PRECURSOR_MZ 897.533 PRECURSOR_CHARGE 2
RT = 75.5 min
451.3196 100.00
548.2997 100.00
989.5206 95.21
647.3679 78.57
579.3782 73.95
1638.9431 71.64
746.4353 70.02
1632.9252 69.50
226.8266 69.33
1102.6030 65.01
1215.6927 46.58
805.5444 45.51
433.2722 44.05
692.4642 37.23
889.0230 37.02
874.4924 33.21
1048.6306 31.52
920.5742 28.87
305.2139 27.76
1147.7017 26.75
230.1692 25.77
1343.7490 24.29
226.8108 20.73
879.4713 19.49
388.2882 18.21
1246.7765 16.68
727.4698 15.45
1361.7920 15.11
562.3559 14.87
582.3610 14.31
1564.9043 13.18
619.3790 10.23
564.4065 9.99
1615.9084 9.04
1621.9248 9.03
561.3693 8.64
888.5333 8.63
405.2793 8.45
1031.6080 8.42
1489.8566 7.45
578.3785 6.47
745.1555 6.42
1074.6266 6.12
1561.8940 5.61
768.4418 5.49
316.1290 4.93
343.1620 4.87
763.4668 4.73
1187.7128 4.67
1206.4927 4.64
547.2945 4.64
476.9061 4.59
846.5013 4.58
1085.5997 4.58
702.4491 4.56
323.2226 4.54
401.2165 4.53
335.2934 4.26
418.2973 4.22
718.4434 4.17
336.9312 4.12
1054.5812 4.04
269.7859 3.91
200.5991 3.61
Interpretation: [+304.2071]-QDVVQDLIQK[+304.2071] (0.99)
PTMs: a TMTpro tag on the N-terminus and a TMTpro tag on K10
Matched intensity: 69%
Bond coverage: 9 of 9
Species: Bdellovibrio bacteriovorus
Measured neutral mass: 1793.051 Da
Stretches of unproven order: none
Ions assigned:
- tag ion, 305.21
- int(VQD), 343.16
- a1, 405.28
- b1, 433.27
- y1, 451.32
- b2, 548.30
- y2-H2O, 561.37
- y2-NH3, 562.36
- y2, 579.38
- a3, 619.38
- b3, 647.37
- y3, 692.46
- a4, 718.44
- b4, 746.44
- y4, 805.54
- a5, 846.50
- b5, 874.49
- p-H2O(2+), 888.53
- p-NH3(2+), 889.02
- y5, 920.57
- b6, 989.52
- y6-NH3, 1031.61
- y6, 1048.63
- b7, 1102.60
- y7, 1147.70
- b8, 1215.69
- y8, 1246.78
- b9, 1343.75
- y9, 1361.79

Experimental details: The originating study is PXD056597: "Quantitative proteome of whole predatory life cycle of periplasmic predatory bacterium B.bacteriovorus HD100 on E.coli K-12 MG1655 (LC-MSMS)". Organism: Bdellovibrio bacteriovorus HD100. Sample details: strain: HD100 and K-12 MG1655; material: cell pellet; genotype: wild type; medium: Ca/HEPES buffer. The digest was prepared with trypsin. Acquired on Orbitrap Fusion Lumos.